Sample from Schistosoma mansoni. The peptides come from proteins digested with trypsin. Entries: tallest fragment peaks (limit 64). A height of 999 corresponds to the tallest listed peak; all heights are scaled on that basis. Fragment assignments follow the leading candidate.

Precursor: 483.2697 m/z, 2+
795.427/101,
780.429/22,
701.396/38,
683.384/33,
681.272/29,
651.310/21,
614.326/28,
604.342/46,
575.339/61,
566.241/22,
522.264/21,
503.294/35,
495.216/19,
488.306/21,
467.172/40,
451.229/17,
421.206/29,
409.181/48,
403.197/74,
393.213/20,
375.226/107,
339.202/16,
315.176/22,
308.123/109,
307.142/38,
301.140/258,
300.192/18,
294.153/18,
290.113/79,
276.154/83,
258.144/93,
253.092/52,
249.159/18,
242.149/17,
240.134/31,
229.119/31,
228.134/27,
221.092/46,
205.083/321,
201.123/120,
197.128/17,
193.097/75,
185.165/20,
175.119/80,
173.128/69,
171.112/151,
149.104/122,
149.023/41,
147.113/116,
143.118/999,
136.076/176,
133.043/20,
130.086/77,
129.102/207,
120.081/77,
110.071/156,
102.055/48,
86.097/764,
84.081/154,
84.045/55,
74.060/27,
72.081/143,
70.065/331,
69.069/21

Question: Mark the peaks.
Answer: y1 = 147.113, y2 = 276.154, y3 = 375.226, y4 = 488.306, y5 = 575.339, y7 = 795.427, b2 = 171.112, b3 = 228.134, y1-H2O = 129.102, y1-NH3 = 130.086, y2-H2O = 258.144, a2 = 143.118, internal SI-CO = 173.128, internal GY-CO = 193.097, internal SI = 201.123, internal GY = 221.092, internal VE = 229.119, internal GYS-H2O = 290.113, internal SIV = 300.192, internal GYS = 308.123, internal IGYS = 421.206, imm. V = 72.081, imm. E-H2O = 84.045, imm. K-NH3 = 84.081, imm. L/I = 86.097, imm. E = 102.055, imm. Y = 136.076

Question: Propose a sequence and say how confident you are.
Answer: GIGYSIVEK, probability 99%
Probable second peptide in the scan: GVHDLEPPTGSIAR/3 at m/z 483.59, with y1 = 175.119, b3 = 294.153, b4 = 409.181, y5 = 503.294, b5 = 522.264, y6 = 604.342, b6 = 651.310, y7 = 701.396